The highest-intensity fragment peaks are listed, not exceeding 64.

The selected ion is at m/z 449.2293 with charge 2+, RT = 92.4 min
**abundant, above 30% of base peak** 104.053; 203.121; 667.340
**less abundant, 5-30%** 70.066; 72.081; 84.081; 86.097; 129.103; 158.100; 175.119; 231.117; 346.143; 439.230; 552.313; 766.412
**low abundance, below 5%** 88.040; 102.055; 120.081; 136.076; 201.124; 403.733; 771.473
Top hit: MVDLYTR
Reliability: 0.99
Other contenders: none
PTMs: none | Monoisotopic mass: 896.4426 Da | Intensity explained: 80% | Cleavages seen: 5 of 6 | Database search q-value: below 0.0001 | Protein: DUF2059 domain-containing protein (PP_1756, Q88M19) | Taxon: Pseudomonas putida | Precursor neutral mass: 896.444 Da | Stretches of unproven order: Y5-T6
Interpreted peaks: 72.081 -> immonium V | 86.097 -> immonium L/I | 88.040 -> immonium D | 104.053 -> immonium M | 136.076 -> immonium Y | 175.119 -> y1 | 203.121 -> a2 | 231.117 -> b2 | 346.143 -> b3 | 439.230 -> y3 | 552.313 -> y4 | 667.340 -> y5 | 766.412 -> y6

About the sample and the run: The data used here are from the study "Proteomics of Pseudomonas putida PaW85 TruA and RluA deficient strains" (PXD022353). The analysed material came from Pseudomonas putida KT2440. Recorded for this sample: strain: PaW85 (KT2440 isogenic); material: whole cells; genotype: rluA deletion; medium: M9 glucose + casamino acids; time: mid-log phase. The peptides result from digestion with trypsin. Spectra were acquired on LTQ Orbitrap XL.